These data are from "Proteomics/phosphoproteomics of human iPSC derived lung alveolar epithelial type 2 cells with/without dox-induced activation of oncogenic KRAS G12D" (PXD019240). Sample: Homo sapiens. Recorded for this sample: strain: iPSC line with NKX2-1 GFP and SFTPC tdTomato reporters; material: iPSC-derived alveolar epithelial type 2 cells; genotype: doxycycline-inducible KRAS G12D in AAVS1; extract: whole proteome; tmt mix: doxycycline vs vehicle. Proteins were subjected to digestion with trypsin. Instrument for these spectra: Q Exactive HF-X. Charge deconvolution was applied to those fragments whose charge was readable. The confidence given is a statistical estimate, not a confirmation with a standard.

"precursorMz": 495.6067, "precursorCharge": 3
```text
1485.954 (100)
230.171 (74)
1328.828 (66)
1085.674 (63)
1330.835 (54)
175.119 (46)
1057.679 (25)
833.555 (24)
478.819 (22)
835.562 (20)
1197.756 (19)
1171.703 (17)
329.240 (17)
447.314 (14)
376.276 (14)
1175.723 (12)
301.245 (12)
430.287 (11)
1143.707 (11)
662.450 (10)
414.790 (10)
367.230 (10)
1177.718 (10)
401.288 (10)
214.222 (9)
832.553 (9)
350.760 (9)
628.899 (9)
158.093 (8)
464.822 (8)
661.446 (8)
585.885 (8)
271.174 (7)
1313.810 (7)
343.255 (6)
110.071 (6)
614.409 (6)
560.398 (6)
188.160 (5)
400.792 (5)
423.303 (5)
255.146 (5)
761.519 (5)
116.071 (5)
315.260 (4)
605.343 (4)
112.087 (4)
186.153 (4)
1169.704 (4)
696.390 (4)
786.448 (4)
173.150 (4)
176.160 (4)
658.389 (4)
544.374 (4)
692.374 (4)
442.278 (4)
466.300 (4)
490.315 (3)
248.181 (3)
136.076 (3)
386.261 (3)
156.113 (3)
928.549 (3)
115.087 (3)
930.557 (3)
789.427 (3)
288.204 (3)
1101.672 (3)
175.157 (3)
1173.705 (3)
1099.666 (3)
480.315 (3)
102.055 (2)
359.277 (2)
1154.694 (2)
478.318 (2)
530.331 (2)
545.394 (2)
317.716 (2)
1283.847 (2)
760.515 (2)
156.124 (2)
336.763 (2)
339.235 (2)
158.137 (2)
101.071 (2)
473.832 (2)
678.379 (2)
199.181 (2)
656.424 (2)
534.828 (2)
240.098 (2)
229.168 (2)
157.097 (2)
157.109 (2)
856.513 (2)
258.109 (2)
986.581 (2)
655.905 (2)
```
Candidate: [TMT6plex]-HLTDPSYGIPR (90%)
Modifications: a TMT 6/10/11-plex tag on the N-terminus
Elemental formula: C64[13C]4H106N17[15N]O19
Calculated monoisotopic mass: 1483.7986 Da
Precursor mass error: -0.2 ppm
Cleavages seen: 7 of 10
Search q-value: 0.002
Fragment annotation: 230.17 is cleaved tag, 175.12 is y1, 367.23 is b1, 158.09 is y1-NH3, 110.07 is immonium H, 255.15 is y2-NH3, 605.34 is y5, 112.09 is immonium R-NH3, 696.39 is b4, 692.37 is y6, 442.28 is y4, 136.08 is immonium Y, 789.43 is y7, 480.32 is b2, 339.24 is a1, 678.38 is b4-H2O, 157.11 is y1-H2O